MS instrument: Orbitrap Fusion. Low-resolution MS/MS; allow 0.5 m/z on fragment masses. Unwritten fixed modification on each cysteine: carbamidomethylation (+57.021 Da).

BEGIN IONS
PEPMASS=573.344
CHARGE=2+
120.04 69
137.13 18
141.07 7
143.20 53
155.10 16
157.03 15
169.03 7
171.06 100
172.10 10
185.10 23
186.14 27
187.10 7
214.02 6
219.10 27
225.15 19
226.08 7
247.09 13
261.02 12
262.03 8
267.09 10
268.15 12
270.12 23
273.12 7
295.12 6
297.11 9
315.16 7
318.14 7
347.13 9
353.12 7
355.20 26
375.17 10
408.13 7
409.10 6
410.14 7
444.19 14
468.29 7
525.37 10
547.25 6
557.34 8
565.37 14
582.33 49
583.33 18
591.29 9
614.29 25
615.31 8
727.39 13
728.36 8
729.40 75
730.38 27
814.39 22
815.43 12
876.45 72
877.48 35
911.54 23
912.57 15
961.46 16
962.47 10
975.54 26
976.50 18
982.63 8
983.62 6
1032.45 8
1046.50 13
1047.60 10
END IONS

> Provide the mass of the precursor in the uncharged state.
1144.673 Da, which is the difference m/z − 1.00728 multiplied by 2.

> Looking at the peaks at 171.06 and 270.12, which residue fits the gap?
Here the gap is 99.06, a match for valine (V) with its residue mass of 99.07.

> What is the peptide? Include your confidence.
* VAVFFGGLSIK[Label:13C(6)15N(2)] | 99%

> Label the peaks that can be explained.
m/z 155.10: y1
m/z 268.15: y2
m/z 355.20: y3
m/z 468.29: y4
m/z 525.37: y5
m/z 582.33: y6
m/z 729.40: y7
m/z 876.45: y8
m/z 975.54: y9
m/z 1046.50: y10
m/z 171.06: b2
m/z 270.12: b3
m/z 137.13: y1-H2O
m/z 547.25: b5-NH3
m/z 143.20: a2
m/z 120.04: imm F
m/z 583.33: y6 isotope
m/z 730.38: y7 isotope
m/z 877.48: y8 isotope
m/z 976.50: y9 isotope
m/z 1047.60: y10 isotope

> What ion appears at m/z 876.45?
That peak, m/z 876.45, is y8: the last 8 residues (FFGGLSIK), charge 1+.

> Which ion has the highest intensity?
Assignment for m/z 171.06: b2, i.e. the first 2 residues (VA), charge 1+.

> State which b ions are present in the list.
b2 and b3.

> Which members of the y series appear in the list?
y1, y2, y3, y4, y5, y6, y7, y8, y9 and y10.